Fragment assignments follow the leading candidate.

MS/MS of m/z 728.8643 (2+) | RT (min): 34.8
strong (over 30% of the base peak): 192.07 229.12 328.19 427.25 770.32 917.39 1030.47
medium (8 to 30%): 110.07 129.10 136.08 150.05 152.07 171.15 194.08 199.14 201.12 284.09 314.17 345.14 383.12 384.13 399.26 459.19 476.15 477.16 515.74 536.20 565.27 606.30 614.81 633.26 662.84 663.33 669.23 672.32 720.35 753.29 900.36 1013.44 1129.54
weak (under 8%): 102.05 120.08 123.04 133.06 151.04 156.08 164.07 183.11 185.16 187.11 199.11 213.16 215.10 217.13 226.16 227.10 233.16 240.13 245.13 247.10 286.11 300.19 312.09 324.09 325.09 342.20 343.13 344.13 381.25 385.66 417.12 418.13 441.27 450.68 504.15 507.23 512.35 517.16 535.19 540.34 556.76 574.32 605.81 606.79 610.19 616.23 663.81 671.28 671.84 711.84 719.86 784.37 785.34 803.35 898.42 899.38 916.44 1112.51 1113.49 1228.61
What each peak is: 133.06 = y1 +N; 247.10 = y2 +N; 477.16 = y4 +DD; 633.26 = y5 +R; 770.32 = y6 +H; 385.66 = y6^2; 917.39 = y7 +F; 459.19 = y7^2; 1030.47 = y8 +I; 515.74 = y8^2; 1129.54 = y9 +V; 565.27 = y9^2; 1228.61 = y10 +V; 614.81 = y10^2; 672.32 = y11^2 +D; 229.12 = b2 +LD; 328.19 = b3 +V; 427.25 = b4 +V; 540.34 = b5 +I; 605.81 = b10^2; 662.84 = b11^2 +N; 616.23 = y5-NH3; 753.29 = y6-NH3; 899.38 = y7-H2O; 900.36 = y7-NH3; 450.68 = y7-NH3^2; 1013.44 = y8-NH3; 507.23 = y8-NH3^2; 1112.51 = y9-NH3; 556.76 = y9-NH3^2; 606.30 = y10-NH3^2; 663.81 = y11-NH3^2; 201.12 = a2; 300.19 = a3; 399.26 = a4; 512.35 = a5; 719.86 = p-H2O^2; 720.35 = p-NH3^2; 171.15 = int(VV-CO); 185.16 = int(VI-CO); 187.11 = int(DV-CO); 199.14 = int(VV); 213.16 = int(VI); 215.10 = int(DV); 314.17 = int(DVV); 110.07 = immonium H; 120.08 = immonium F; 663.33 = b11^2 13C
Best hit: LDVVIFHRDDNN [secure]
Modifications: none
Formula: C63H97N19O21
Neutral mass: 1455.714 Da
Residues the ladder does not order: none

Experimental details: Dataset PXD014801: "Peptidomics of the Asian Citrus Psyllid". The sample under study is from Diaphorina citri. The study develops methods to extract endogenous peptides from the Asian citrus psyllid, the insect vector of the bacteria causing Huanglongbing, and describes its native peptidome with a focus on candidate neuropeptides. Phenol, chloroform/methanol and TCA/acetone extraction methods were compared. These peptides were analyzed without prior protease digestion. For these measurements the instrument was Orbitrap Fusion Lumos.